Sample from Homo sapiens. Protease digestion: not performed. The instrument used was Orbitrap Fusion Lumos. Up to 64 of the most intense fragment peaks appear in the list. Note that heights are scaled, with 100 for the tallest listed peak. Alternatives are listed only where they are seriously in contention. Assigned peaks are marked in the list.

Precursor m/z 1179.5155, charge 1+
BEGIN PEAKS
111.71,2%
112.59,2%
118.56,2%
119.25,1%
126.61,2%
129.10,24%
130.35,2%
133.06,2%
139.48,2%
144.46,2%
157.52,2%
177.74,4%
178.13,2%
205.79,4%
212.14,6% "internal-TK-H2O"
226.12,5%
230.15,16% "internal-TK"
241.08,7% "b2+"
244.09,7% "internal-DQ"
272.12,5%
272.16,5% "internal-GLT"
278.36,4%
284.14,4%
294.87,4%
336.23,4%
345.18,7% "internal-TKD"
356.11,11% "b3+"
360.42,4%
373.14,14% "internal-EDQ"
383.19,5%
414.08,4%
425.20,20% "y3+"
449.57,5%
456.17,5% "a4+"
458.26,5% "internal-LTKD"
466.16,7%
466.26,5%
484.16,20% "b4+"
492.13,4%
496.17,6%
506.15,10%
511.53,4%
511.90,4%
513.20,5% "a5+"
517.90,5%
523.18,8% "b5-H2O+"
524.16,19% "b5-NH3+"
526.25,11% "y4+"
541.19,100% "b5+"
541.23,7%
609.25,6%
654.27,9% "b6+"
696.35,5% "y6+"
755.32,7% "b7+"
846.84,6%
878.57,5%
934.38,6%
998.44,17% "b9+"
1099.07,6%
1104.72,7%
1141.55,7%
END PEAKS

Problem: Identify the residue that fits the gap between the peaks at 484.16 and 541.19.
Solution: The gap equals 57.03 and corresponds to glycine (G), which has a residue mass of 57.02.

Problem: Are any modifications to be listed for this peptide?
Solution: Yes. Mods: cyclisation to pyroglutamate on the N-terminus.

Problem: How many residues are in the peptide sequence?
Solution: 10 amino acid residues.

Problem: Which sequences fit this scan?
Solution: [Gln->pyro-Glu]-QEDQGLTKDY 0.99

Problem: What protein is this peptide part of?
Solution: Polypyrimidine tract-binding protein 1 (PTBP1, P26599), residues 447 to 456.